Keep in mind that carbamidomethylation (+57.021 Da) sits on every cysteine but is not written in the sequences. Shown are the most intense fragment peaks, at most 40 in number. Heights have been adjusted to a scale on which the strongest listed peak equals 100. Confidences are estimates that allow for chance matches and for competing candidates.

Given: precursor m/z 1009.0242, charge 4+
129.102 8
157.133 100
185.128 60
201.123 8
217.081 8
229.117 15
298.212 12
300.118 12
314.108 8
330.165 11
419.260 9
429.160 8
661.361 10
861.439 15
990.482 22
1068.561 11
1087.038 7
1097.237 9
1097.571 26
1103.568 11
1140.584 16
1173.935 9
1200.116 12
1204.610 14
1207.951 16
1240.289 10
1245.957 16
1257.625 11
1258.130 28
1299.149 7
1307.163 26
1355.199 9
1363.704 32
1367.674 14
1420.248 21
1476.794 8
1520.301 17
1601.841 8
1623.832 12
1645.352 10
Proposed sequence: AIIDTTESYSLLIVDKVNRYDAGKYTIEAENQSGKK (0.99)
PTMs: none
Monoisotopic mass: 4032.0692 Da
Precursor mass error: -0.4 ppm
Share of listed intensity explained: 86%
Protein match: Titin (TTN, Q8WZ42)
Taxon: Homo sapiens
Neutral mass: 4032.068 Da
Order not shown by the fragments: A1-I2, D4-T5, T6-E7, K16-D21, A22-K24, A29-E30, N31-Q32, S33-K36
Fragment matches:
419.260 → y4
661.361 → y6
861.439 → y8
990.482 → y9
1103.568 → y10
1204.610 → y11
1367.674 → y12
1623.832 → y15
1200.116 → y21^2
1257.625 → y22^2
1307.163 → y23^2
1363.704 → y24^2
1420.248 → y25^2
1476.794 → y26^2
1520.301 → y27^2
1601.841 → y28^2
1645.352 → y29^2
1097.237 → y29^3
1173.935 → y31^3
1245.957 → y33^3
185.128 → b2
298.212 → b3
129.102 → y1-H2O
1355.199 → y24-NH3^2
157.133 → a2
201.123 → int(SL)
217.081 → int(DT)
229.117 → int(ID)
330.165 → int(IDT)
1097.571 → y29^3 M+1
1258.130 → y22^2 M+1

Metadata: organism=Homo sapiens. The sample: clinical group: histologically normal; time: fetal; material: heart; extract: basic reversed-phase peptide fractionation; method: basic reversed-phase fractionation, LTQ Orbitrap Elite; fraction: 26. Enzyme: trypsin. The experiment used HCD for fragmentation.